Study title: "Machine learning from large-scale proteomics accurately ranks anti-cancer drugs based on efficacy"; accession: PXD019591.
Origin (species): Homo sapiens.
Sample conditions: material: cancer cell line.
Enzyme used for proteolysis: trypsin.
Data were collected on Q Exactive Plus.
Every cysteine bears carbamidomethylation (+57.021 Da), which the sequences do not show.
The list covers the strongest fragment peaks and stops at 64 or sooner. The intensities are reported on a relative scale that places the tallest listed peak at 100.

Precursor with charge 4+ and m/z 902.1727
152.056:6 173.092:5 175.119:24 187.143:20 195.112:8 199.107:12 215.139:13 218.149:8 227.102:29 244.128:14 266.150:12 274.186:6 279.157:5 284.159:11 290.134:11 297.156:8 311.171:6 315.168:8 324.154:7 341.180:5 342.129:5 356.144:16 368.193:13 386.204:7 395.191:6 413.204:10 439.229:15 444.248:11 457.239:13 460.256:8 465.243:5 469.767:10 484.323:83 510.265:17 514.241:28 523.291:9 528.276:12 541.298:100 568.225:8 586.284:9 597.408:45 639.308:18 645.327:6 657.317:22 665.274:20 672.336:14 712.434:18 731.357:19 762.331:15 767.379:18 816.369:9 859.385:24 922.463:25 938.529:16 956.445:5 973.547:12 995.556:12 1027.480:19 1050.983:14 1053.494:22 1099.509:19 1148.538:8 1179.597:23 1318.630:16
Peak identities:
173.092,b2
175.119,y1
195.112,internal PP
199.107,internal EP-CO
227.102,internal EP
244.128,b3
266.150,internal PPA
274.186,y2
297.156,b4-H2O
315.168,b4
324.154,internal EPP
342.129,internal EDP
356.144,internal PEE
368.193,b5-H2O
386.204,b5
395.191,internal AEPP
439.229,b6-H2O
457.239,b6
460.256,internal PPAPP
469.767,y8^2+
484.323,y4
510.265,b7-H2O
528.276,b7
568.225,internal PPEED
597.408,y5
639.308,b8-H2O
657.317,b8
665.274,internal PPPEED
712.434,y6
767.379,y14-H3PO4^2+
816.369,y14^2+
922.463,b11
938.529,y8
995.556,y9
1050.983,y19-H3PO4^2+
1099.509,y20-H3PO4^2+
1179.597,y11-H3PO4
Possible peptides:
- TAAAAAAEPPAPPPPPPPEEDPEQDS(ph)GPEDLPLVR: secure, 99%
Modifications: phosphorylation on S26; Matched intensity: 59%; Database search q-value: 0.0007; Protein's organism: Homo sapiens; Cleavage: one end was not made by the enzyme; Order not shown by the fragments: T1-A2, P9-A11, P12-D21, P22-S26, P28-E29, P32-L33